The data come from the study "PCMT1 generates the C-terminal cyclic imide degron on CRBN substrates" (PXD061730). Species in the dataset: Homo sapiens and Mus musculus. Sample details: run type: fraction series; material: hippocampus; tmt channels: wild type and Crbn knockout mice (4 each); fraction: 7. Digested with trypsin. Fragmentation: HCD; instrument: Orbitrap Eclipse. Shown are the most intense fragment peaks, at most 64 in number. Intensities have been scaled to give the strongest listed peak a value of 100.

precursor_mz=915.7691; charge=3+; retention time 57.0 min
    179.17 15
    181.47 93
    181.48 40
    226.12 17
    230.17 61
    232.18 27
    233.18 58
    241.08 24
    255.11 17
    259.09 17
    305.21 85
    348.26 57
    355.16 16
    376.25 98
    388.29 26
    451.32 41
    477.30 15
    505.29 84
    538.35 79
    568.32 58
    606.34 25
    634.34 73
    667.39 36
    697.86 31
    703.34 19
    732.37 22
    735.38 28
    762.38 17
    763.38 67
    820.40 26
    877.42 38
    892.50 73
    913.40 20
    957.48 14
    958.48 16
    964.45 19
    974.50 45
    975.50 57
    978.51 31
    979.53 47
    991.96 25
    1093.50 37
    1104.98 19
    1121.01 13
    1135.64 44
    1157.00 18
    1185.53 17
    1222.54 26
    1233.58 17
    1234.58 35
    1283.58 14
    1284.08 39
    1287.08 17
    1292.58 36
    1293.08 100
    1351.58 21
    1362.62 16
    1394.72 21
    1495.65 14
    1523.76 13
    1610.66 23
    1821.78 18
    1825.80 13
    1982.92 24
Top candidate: (tmtpro)-AEEEGGSEEEGSDRSPQESK(tmtpro)
How sure: 0.99
PTMs: a TMTpro tag on the N-terminus and a TMTpro tag on K20
Calculated monoisotopic mass: 2744.2870 Da
Precursor mass error: -0.6 ppm
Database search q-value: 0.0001
Source protein: Neurofilament medium polypeptide (Nefm, P08553)
Precursor neutral mass: 2744.285 Da
Peak assignments:
    179.17 15 ?
    181.47 93 ?
    181.48 40 ?
    226.12 17 internal PQ
    230.17 61 ?
    232.18 27 ?
    233.18 58 ?
    241.08 24 internal EE-H2O
    255.11 17 ?
    259.09 17 internal EE
    305.21 85 cleaved tag
    348.26 57 a1
    355.16 16 internal PQE
    376.25 98 b1
    388.29 26 ?
    451.32 41 y1
    477.30 15 a2
    505.29 84 b2
    538.35 79 y2
    568.32 58 y7^2
    606.34 25 a3
    634.34 73 b3
    667.39 36 y3
    697.86 31 y10^2
    703.34 19 ?
    732.37 22 ?
    735.38 28 a4
    762.38 17 y11^2
    763.38 67 b4
    820.40 26 b5
    877.42 38 b6
    892.50 73 y5
    913.40 20 ?
    957.48 14 ?
    958.48 16 ?
    964.45 19 b7
    974.50 45 ?
    975.50 57 ?
    978.51 31 ?
    979.53 47 y6
    991.96 25 y16^2
    1093.50 37 b8
    1104.98 19 ?
    1121.01 13 y18^2
    1135.64 44 y7
    1157.00 18 ?
    1185.53 17 y19^2
    1222.54 26 b9
    1233.58 17 ?
    1234.58 35 ?
    1283.58 14 ?
    1284.08 39 ?
    1287.08 17 ?
    1292.58 36 ?
    1293.08 100 ?
    1351.58 21 b10
    1362.62 16 ?
    1394.72 21 y10
    1495.65 14 ?
    1523.76 13 y11
    1610.66 23 b13
    1821.78 18 ?
    1825.80 13 ?
    1982.92 24 y16